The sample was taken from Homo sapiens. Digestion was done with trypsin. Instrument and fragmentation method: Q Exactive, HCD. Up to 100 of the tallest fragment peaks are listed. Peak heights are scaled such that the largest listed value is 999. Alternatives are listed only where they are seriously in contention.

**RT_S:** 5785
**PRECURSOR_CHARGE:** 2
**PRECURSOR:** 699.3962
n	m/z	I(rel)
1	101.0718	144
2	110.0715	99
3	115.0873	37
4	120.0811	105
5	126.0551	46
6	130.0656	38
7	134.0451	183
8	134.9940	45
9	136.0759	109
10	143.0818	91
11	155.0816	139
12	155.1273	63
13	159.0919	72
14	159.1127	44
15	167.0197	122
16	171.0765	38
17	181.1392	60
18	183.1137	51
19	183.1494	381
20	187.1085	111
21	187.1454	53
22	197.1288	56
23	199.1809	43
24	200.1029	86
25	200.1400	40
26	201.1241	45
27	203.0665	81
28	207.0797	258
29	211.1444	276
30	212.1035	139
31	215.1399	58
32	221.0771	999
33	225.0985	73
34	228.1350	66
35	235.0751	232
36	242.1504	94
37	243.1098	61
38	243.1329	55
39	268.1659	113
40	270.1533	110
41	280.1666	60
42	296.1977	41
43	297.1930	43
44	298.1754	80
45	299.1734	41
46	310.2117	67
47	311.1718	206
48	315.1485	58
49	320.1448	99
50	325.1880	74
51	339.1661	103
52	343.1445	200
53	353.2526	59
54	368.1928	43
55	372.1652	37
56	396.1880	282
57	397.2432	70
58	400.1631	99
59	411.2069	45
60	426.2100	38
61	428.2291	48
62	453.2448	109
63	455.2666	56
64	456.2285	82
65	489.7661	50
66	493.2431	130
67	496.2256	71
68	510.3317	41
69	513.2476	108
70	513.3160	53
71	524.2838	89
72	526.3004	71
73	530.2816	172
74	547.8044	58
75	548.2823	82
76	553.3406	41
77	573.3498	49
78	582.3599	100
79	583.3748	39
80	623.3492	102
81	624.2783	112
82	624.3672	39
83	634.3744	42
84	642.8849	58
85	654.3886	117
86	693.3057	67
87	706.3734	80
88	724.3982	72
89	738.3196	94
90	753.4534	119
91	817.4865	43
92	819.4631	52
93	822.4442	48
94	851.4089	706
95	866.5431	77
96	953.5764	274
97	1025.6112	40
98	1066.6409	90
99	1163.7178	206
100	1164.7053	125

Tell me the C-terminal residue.
That is lysine (K).

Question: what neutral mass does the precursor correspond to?
Evaluating 2 × (m/z − 1.00728) gives 1396.778 Da.

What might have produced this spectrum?
* M[Oxidation]SPLSIVTALVDK[Label:13C(6)15N(2)] [almost certain]

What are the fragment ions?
[(155.1273, "y(1)"), (171.0765, "b(2)-CH4SO"), (207.0797, "a(2)"), (235.0751, "b(2)"), (270.1533, "y(2)"), (553.3406, "y(5)"), (573.3498, "y(11)-H2O 2+"), (582.3599, "y(11) 2+"), (654.3886, "y(6)"), (753.4534, "y(7)"), (866.5431, "y(8)"), (953.5764, "y(9)"), (1163.7178, "y(11)")]

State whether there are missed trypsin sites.
No missed cleavages.